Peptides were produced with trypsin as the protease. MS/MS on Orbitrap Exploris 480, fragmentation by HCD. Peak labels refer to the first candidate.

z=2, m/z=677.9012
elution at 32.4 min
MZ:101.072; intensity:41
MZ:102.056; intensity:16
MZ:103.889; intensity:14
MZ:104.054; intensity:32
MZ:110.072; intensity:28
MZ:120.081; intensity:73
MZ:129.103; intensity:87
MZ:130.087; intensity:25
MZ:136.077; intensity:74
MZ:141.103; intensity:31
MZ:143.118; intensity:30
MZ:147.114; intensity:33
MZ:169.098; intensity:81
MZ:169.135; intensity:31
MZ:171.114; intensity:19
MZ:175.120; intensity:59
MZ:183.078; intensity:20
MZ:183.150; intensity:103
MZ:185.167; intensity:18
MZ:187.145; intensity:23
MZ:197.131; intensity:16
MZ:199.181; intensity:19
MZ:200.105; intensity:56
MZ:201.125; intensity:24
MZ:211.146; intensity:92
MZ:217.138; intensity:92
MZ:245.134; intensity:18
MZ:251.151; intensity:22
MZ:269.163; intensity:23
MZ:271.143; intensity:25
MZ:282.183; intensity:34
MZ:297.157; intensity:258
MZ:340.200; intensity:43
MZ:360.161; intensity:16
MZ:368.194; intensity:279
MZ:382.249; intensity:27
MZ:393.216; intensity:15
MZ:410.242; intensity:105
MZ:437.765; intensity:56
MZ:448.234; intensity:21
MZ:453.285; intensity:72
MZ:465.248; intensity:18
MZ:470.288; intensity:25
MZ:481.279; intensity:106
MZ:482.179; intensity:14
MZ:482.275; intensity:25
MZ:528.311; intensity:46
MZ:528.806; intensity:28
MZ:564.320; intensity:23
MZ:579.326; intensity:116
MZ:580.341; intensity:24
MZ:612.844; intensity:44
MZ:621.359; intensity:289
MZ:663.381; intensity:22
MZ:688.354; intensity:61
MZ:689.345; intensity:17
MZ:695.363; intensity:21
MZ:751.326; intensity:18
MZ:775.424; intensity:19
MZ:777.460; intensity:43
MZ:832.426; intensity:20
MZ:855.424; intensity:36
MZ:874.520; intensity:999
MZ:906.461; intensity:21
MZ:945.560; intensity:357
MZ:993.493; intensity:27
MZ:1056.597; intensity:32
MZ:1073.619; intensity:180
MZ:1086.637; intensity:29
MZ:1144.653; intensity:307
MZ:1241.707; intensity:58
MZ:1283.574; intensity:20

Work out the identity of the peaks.
175.120: y1, 579.326: y5, 777.460: y7, 874.520: y8, 437.765: y8++, 945.560: y9, 1073.619: y10, 1144.653: y11, 1241.707: y12, 621.359: y12++, 211.146: b2, 282.183: b3, 410.242: b4, 481.279: b5, 1056.597: y10-NH3, 528.311: y10-H2O++, 564.320: y11-NH3++, 612.844: y12-NH3++, 393.216: b4-NH3, 183.150: a2, 382.249: a4, 453.285: a5, 141.103: internal PA-CO, 169.098: internal PA, 169.135: internal PV-CO, 197.131: internal PV, 200.105: internal AQ, 201.125: internal SI, 271.143: internal AQA, 297.157: internal PAQ, 368.194: internal PAQA, 465.248: internal PAQAP, 101.072: imm Q, 120.081: imm F

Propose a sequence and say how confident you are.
{"IPAQAPVVGSIFR": "99%"}

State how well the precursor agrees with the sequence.
The deviation from the calculated m/z of 677.8957 is +8.1 ppm.